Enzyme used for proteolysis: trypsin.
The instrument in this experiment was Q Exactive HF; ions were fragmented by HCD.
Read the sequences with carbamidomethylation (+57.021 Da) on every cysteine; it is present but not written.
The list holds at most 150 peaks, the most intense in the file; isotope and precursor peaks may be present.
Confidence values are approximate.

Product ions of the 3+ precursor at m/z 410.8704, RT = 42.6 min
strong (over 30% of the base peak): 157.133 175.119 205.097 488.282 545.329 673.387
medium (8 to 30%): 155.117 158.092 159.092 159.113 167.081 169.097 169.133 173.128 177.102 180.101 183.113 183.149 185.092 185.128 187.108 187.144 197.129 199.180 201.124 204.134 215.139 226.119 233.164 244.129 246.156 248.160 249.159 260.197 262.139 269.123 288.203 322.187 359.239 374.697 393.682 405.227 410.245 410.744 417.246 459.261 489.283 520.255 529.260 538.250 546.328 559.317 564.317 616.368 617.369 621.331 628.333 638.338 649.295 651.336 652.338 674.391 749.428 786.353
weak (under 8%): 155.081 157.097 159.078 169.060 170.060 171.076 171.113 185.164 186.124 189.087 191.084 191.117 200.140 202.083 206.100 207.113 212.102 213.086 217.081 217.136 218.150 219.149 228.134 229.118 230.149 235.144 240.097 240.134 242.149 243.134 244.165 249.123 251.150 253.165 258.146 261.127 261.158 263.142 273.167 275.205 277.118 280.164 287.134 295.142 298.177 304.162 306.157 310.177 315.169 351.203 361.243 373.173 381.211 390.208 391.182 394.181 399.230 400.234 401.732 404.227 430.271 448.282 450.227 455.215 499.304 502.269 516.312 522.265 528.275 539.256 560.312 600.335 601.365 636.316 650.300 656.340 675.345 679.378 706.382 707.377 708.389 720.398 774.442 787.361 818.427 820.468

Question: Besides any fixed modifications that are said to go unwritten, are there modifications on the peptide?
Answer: Yes - oxidation on M2.

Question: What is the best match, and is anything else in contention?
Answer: LM(+15.99)ALHEDVMR (confidence 0.99)

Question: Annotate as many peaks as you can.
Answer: 158.09 y1-NH3; 175.12 y1; 197.13 b2-CH4SO; 261.13 b2; 306.16 y2; 373.17 y9³⁺; 393.68 y6²⁺; 394.18 y6²⁺ iso1; 405.23 y3; 450.23 y7²⁺; 520.26 y4; 649.30 y5; 650.30 y5 iso1; 786.35 y6; 787.36 y6 iso1